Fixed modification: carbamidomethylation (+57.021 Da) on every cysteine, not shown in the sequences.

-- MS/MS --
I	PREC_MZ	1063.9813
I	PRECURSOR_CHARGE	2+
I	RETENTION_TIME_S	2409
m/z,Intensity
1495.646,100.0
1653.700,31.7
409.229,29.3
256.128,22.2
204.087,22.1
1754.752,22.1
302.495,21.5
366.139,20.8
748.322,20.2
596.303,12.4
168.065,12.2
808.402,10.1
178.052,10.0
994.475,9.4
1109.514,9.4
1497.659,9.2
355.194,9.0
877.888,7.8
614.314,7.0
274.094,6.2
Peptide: ATTVTGTPCQ[Deamidated]DWAAQEPHR
Probability correct: 0.90
Formula: C89H135N27O32S
Intensity explained: 71%
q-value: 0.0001
From protein: Plasminogen (PLG, P00747)
Protein positions: 494-512
Stretches of unproven order: A1-V4, G6-T7, P8-Q10, A13-E16, P17-R19
Peak assignments: 256.128 -> b3-H2O, 355.194 -> b4-H2O, 409.229 -> y3, 614.314 -> b7-H2O, 748.322 -> y12++, 808.402 -> y7, 877.888 -> y15++, 994.475 -> y8, 1109.514 -> y9, 1495.646 -> y12, 1653.700 -> y14, 1754.752 -> y15

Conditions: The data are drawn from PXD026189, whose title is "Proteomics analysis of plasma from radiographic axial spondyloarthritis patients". The sample was prepared from Homo sapiens. Experimental condition: material: depleted plasma; treatment: adalimumab; clinical group: axial spondyloarthritis, non-responder. The protease used was trypsin. The data come from Q Exactive HF.